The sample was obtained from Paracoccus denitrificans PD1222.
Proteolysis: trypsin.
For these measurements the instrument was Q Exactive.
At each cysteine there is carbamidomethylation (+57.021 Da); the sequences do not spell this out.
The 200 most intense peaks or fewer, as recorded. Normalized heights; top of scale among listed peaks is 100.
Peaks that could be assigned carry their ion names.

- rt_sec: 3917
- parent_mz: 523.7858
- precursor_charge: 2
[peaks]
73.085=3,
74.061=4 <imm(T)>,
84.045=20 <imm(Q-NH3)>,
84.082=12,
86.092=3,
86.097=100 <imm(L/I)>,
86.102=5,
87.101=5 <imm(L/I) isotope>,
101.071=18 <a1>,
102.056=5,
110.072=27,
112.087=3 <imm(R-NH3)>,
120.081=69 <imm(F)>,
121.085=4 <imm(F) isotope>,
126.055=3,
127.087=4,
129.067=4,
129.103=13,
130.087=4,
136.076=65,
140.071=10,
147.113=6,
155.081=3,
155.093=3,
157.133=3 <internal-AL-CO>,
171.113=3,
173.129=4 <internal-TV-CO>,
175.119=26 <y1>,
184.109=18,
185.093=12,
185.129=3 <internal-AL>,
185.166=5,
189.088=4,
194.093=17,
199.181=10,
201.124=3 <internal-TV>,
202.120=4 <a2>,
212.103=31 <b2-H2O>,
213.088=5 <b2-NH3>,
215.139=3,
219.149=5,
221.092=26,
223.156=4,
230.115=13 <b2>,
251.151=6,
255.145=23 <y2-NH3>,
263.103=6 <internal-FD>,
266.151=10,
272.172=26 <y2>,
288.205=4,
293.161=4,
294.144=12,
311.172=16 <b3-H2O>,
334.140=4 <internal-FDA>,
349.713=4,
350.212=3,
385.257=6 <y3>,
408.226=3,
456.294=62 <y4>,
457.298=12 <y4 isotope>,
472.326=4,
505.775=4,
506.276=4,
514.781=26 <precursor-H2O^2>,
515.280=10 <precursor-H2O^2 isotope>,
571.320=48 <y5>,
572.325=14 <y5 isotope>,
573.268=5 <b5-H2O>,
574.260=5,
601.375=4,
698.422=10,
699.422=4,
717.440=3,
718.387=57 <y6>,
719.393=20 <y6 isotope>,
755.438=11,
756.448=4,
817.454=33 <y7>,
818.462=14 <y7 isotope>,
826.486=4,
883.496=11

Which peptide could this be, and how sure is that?
- QTVFDALPR	secure, 99%

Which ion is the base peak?
You are looking at imm(L/I) at m/z 86.097, which corresponds to the immonium ion of leucine or isoleucine.

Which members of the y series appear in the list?
y1, y2, y3, y4, y5, y6 and y7.